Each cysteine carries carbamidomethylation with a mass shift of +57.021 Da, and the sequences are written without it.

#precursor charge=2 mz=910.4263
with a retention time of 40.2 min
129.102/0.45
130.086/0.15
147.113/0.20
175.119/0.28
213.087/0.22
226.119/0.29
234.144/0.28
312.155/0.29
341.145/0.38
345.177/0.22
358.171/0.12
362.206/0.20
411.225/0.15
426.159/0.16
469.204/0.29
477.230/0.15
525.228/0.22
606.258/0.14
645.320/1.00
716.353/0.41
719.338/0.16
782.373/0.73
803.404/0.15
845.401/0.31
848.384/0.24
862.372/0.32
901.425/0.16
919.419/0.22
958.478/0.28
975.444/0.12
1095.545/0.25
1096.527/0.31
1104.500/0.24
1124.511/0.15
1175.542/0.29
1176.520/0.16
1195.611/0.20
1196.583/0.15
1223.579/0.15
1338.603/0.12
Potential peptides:
  (+27.99)-EVPQDQHLEAPADQSK (prob. 85%)
Modified residues: formylation on the N-terminus | Chemical formula: C76H118N22O30 | Share of listed intensity explained: 71% | Bonds covered: 12 of 15 | Species: Homo sapiens | Precursor neutral mass: 1818.838 Da
Marked peaks:
129.102/0.45 <y1-H2O>
130.086/0.15 <y1-NH3>
147.113/0.20 <y1>
175.119/0.28 <?>
213.087/0.22 <?>
226.119/0.29 <internal PQ>
234.144/0.28 <y2>
312.155/0.29 <?>
341.145/0.38 <internal PQD>
345.177/0.22 <y3-NH3>
358.171/0.12 <?>
362.206/0.20 <y3>
411.225/0.15 <internal LEAP>
426.159/0.16 <?>
469.204/0.29 <internal PQDQ>
477.230/0.15 <y4>
525.228/0.22 <?>
606.258/0.14 <internal PQDQH>
645.320/1.00 <y6>
716.353/0.41 <y7>
719.338/0.16 <?>
782.373/0.73 <y14++>
803.404/0.15 <?>
845.401/0.31 <y8>
848.384/0.24 <?>
862.372/0.32 <b7>
901.425/0.16 <precursor-H2O++>
919.419/0.22 <?>
958.478/0.28 <y9>
975.444/0.12 <b8>
1095.545/0.25 <y10>
1096.527/0.31 <?>
1104.500/0.24 <b9>
1124.511/0.15 <?>
1175.542/0.29 <b10>
1176.520/0.16 <?>
1195.611/0.20 <?>
1196.583/0.15 <?>
1223.579/0.15 <y11>
1338.603/0.12 <y12>

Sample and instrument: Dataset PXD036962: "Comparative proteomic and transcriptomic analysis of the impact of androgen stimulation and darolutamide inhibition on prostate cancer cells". Sampled organism(s): Homo sapiens. Recorded for this sample: strain: VCaP; material: prostate cancer cell line. Protein digestion was performed with trypsin. Acquisition details: instrument Q Exactive Plus, fragmentation HCD.